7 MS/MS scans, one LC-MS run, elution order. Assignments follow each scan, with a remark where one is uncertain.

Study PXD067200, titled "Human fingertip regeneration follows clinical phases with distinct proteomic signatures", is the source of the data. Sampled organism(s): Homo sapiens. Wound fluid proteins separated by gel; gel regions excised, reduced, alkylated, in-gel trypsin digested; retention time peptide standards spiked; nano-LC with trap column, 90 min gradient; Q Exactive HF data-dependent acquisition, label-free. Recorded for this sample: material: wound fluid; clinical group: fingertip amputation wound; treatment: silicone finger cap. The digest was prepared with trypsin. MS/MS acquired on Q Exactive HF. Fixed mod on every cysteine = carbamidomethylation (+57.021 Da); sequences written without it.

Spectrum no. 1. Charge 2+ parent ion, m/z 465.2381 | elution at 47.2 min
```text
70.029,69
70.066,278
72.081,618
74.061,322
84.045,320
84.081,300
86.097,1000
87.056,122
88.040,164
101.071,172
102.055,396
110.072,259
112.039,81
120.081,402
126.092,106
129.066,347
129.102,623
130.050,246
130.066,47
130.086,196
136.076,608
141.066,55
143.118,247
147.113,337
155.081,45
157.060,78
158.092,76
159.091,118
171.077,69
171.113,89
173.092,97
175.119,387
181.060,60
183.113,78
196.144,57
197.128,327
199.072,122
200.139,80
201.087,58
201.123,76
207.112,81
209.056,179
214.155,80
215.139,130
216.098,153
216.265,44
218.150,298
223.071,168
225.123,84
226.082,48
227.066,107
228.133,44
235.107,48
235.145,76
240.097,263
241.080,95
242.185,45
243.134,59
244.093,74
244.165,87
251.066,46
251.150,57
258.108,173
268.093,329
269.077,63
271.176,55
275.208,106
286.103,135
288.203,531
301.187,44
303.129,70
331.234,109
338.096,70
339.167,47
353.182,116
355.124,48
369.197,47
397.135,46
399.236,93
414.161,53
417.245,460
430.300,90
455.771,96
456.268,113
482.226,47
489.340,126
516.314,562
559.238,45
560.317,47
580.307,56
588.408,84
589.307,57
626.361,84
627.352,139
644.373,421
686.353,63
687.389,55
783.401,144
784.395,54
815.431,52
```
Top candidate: (ac)-NEQVEIR - 80% or other - 20%
Measured neutral mass: 928.462 Da
Annotated peaks:
175.119 y1
288.203 y2
417.245 y3
516.314 y4
644.373 y5
157.060 b1
286.103 b2
414.161 b3
158.092 y1-NH3
271.176 y2-NH3
399.236 y3-H2O
626.361 y5-H2O
627.352 y5-NH3
268.093 b2-H2O
269.077 b2-NH3
397.135 b3-NH3
129.066 a1
258.108 a2
72.081 imm V
84.045 imm E-H2O
86.097 imm L/I
87.056 imm N
101.071 imm Q
102.055 imm E

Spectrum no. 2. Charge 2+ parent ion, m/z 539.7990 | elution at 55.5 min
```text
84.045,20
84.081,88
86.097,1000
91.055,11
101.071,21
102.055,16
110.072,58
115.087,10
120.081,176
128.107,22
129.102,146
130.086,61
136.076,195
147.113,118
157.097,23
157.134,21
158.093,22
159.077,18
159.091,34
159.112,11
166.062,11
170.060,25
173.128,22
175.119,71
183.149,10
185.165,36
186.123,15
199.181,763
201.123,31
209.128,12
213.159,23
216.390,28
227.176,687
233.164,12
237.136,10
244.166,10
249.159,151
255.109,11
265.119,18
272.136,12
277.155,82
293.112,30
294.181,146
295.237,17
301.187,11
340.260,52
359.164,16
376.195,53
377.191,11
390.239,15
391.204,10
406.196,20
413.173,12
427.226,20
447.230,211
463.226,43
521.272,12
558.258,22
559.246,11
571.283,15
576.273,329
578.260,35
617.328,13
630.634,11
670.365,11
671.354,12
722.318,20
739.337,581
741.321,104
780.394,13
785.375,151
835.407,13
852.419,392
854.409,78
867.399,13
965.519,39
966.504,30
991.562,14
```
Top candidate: no confident match
Measured neutral mass: 1077.583 Da

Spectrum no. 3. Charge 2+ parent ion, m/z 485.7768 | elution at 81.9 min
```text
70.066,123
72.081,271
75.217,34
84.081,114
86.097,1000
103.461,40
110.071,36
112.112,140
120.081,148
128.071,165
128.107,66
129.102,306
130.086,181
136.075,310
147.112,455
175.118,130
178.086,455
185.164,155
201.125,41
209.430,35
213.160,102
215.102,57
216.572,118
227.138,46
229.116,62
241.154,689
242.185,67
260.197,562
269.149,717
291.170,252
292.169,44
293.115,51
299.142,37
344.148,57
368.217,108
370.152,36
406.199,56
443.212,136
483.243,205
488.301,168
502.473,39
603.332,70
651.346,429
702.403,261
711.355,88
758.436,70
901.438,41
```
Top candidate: (+26)-LEVDIDIK - 90%
Precursor error: +0.8 ppm
Matched intensity: 65%
Measured neutral mass: 969.539 Da
Annotated peaks:
147.112 y1
260.197 y2
488.301 y4
603.332 y5
702.403 y6
269.149 b2
368.217 b3
483.243 b4
711.355 b6
129.102 y1-H2O
130.086 y1-NH3
242.185 y2-H2O
112.112 a1
241.154 a2
201.125 int EV-CO
215.102 int VD
229.116 int EV
443.212 int VDID
72.081 imm V
84.081 imm K-NH3
86.097 imm L/I

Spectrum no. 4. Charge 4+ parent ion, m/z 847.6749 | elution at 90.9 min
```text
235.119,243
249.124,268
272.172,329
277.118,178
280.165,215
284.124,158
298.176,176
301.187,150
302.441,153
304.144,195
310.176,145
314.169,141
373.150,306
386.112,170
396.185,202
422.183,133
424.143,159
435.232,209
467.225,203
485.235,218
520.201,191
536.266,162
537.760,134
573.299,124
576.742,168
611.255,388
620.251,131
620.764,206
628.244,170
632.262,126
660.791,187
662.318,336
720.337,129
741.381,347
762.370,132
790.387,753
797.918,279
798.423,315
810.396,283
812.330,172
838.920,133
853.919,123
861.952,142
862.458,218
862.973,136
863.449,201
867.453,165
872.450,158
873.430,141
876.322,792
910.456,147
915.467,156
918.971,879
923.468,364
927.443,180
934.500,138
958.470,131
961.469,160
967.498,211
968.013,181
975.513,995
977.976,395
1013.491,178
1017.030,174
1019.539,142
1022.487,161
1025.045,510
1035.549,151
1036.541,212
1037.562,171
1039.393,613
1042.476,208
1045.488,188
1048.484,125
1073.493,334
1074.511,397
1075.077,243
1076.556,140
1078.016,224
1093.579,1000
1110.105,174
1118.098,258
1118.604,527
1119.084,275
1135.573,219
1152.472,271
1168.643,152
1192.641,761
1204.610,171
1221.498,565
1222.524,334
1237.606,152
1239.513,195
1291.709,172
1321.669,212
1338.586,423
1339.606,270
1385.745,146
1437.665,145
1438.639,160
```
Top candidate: RM(ox)PCAEDYLSVVLNQLCVLHEK(me3)TPVSDR - 35% or other - 65%
Measured neutral mass: 3386.670 Da
Annotated peaks:
573.299 y5
798.423 y13++
862.458 y14++
1075.077 y18++
1118.604 y19++
304.144 b2
632.262 b5
876.322 b7
1039.393 b8
520.201 b8++
1152.472 b9
576.742 b9++
1239.513 b10
620.251 b10++
1338.586 b11
1437.665 b12
1093.579 y9-NH3
967.498 y16-NH3++
1017.030 y17-NH3++
1110.105 y19-NH3++
812.330 b7-CH4SO
1221.498 b10-H2O
611.255 b10-H2O++
660.791 b11-H2O++
1074.511 b18-NH3++
280.165 int TPV-H2O
298.176 int TPV

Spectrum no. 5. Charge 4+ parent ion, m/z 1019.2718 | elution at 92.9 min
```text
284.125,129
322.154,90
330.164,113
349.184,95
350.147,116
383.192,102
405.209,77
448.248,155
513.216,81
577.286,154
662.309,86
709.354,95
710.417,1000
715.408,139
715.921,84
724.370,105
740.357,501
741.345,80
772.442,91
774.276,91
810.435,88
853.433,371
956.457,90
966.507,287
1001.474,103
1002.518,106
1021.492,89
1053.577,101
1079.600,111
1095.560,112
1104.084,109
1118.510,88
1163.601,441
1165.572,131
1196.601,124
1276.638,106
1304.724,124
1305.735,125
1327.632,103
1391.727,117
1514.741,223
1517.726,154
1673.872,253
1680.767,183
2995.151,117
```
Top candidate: SSQSLLHSDGKTYLYWYLQ(deam)KPGQSPQLLIYEVSSR via the M+1 peak - 80% or SSQSLLHSDGKTYLYWYLQKPGQSPQLLIYEVSSR via the M+2 peak - 5% or other - 15%
Measured neutral mass: 4073.058 Da (M+1 peak)
Annotated peaks (first sequence):
349.184 y3
448.248 y4
577.286 y5
740.357 y6
853.433 y7
966.507 y8
1079.600 y9
1304.724 y11
1391.727 y12
1673.872 y15
1104.084 y19++
1517.726 b14
1095.560 y19-NH3++
1305.735 y11 isotope

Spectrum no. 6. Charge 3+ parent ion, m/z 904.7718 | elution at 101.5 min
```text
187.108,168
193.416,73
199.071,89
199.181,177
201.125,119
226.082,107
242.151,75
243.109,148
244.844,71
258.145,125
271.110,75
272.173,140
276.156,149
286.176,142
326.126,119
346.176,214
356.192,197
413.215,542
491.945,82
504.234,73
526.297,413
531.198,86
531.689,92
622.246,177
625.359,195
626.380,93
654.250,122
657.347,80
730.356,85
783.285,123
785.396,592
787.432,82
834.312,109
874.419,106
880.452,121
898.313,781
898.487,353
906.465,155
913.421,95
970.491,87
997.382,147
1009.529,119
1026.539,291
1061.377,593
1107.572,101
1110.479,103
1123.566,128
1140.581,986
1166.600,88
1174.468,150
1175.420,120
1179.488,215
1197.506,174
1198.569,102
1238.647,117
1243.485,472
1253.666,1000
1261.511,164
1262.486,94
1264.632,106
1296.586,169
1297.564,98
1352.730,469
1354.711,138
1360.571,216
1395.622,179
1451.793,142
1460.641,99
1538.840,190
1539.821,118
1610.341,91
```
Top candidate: unknown
Measured neutral mass: 2711.294 Da

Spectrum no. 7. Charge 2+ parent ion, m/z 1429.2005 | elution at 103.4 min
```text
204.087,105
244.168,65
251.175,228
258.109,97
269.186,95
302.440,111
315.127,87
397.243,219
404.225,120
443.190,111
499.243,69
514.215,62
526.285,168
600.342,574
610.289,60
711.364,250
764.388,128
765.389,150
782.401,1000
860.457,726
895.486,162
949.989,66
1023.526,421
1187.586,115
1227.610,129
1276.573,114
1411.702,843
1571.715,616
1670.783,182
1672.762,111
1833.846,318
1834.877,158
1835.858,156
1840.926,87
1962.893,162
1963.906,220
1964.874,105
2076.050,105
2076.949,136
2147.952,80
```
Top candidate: (ac)-LLQEGQALEYVCPSGFYPYPVQTR - 90%
Elemental formula: C131H193N31O39S
Precursor error: +2.5 ppm
Matched intensity: 83%
Measured neutral mass: 2856.386 Da
Annotated peaks:
404.225 y3
600.342 y5
860.457 y7
1023.526 y8
1227.610 y10
1411.702 y12
1571.715 y13
1670.783 y14
1833.846 y15
1962.893 y16
269.186 b2
397.243 b3
526.285 b4
711.364 b6
782.401 b7
895.486 b8
1187.586 b10
1834.877 b16
251.175 b2-H2O
764.388 b7-H2O
2076.949 b18-H2O
258.109 int QE
315.127 int QEG
443.190 int QEGQ
1963.906 y16 isotope